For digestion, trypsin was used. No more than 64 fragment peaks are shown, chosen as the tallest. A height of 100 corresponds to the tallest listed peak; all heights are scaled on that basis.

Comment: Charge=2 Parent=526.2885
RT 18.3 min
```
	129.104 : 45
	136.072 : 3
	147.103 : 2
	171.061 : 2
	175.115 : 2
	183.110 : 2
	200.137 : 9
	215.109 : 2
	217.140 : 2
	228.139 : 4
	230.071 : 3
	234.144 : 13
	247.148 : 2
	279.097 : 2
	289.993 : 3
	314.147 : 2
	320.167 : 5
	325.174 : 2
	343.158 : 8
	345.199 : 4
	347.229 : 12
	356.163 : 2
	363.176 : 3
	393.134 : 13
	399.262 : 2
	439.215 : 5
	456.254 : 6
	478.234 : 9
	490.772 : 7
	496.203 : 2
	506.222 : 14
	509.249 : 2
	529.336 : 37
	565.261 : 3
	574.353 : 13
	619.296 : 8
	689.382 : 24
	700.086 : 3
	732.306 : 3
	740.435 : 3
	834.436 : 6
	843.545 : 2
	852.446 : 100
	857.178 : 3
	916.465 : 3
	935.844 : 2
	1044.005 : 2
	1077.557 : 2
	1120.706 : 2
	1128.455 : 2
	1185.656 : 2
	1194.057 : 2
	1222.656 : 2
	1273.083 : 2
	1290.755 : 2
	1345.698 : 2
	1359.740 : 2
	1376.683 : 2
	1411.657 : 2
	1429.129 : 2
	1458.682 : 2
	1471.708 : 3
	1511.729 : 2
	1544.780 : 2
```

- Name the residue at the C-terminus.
  Residue: lysine (K).

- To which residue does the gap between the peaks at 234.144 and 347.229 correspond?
  It works out to 113.085, which fits leucine or isoleucine (L/I) (residue mass 113.084).

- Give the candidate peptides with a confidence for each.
  AKYDNILSK - 98%

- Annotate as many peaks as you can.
  234.144 -> y2+; 347.229 -> y3+; 574.353 -> y5+; 689.382 -> y6+; 345.199 -> y6++; 852.446 -> y7+; 490.772 -> y8++; 200.137 -> b2+; 478.234 -> b4+; 129.104 -> y1-H2O+; 834.436 -> y7-H2O+; 183.110 -> b2-NH3+; 279.097 -> int(YD); 506.222 -> int(YDNI)

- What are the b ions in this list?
  b2 and b4.